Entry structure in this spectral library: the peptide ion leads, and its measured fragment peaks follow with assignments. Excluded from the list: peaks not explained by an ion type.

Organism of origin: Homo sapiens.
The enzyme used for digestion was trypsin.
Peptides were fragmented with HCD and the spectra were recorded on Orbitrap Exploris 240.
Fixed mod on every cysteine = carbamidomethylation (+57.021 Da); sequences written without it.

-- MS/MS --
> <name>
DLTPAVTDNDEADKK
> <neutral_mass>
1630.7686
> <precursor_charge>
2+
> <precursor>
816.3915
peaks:
  129.102 <283> [y1-H2O]
  141.102 <188> [internal PA-CO]
  147.112 <111> [y1]
  169.097 <573> [internal PA]
  201.123 <679> [a2]
  229.119 <547> [b2]
  268.166 <154> [internal PAV]
  270.145 <128> [internal TPA]
  275.208 <256> [y2]
  330.166 <198> [b3]
  567.768 <103> [y10^2+]
  651.811 <999> [y12^2+]
  702.339 <159> [y13^2+]
  819.382 <218> [y7]
  934.396 <141> [y8]
  1035.462 <578> [y9]
  1134.524 <307> [y10]
  1205.550 <165> [y11]
  1302.636 <478> [y12]
Probability: 99%

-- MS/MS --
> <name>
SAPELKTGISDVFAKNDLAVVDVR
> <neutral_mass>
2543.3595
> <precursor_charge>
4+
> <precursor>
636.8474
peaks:
  120.081 <124> [Imm-F]
  131.081 <370> [a2]
  159.076 <160> [b2]
  175.119 <98> [y1]
  199.107 <85> [internal PE-CO]
  200.138 <43> [internal AK]
  227.102 <192> [internal PE]
  242.186 <53> [internal LK]
  274.186 <999> [y2]
  340.186 <92> [internal PEL]
  389.213 <173> [y3]
  468.282 <48> [internal PELK]
  471.250 <152> [y4-NH3]
  488.281 <261> [y4]
  587.349 <289> [y5]
  600.337 <39> [y11^2+]
  658.387 <286> [y6]
  673.871 <65> [y12^2+]
  771.470 <77> [y7]
  886.494 <67> [y8]
  900.477 <58> [y17-H2O^2+]
  1000.540 <122> [y9]
Probability: 99%